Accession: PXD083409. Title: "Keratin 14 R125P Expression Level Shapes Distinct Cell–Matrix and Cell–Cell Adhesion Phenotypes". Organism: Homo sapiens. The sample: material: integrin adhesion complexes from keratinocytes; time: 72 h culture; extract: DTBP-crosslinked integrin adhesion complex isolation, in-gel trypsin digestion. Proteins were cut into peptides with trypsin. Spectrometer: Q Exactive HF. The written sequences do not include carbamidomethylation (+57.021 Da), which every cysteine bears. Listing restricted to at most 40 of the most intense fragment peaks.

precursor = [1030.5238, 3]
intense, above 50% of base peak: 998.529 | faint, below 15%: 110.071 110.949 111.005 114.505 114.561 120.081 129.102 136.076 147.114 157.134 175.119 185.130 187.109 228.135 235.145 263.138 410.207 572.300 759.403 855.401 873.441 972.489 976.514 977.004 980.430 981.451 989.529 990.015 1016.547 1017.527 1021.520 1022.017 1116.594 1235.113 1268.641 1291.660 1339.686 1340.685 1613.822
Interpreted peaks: 1268.641: b10; 136.076: imm(Y); 175.119: y1; 110.071: imm(H); 120.081: imm(F); 1613.822: y15; 572.300: y5; 410.207: b3; 263.138: b2; 235.145: a2; 1340.685: y24++; 855.401: y8-H2O; 972.489: y9; 1339.686: b11
Putative IDs:
- YVFVIHFYQAAHPTFPAQVSVDGGWPR	90%
Modifications: none; Monoisotopic mass: 3088.5348 Da; Share of listed intensity explained: 24%; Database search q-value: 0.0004; Source protein: Laminin subunit alpha-3 (LAMA3, Q16787); Species: Homo sapiens; Residues whose order the peaks leave open: Y1-V2, V4-A10, P13-Q18, V19-D22, G23-P26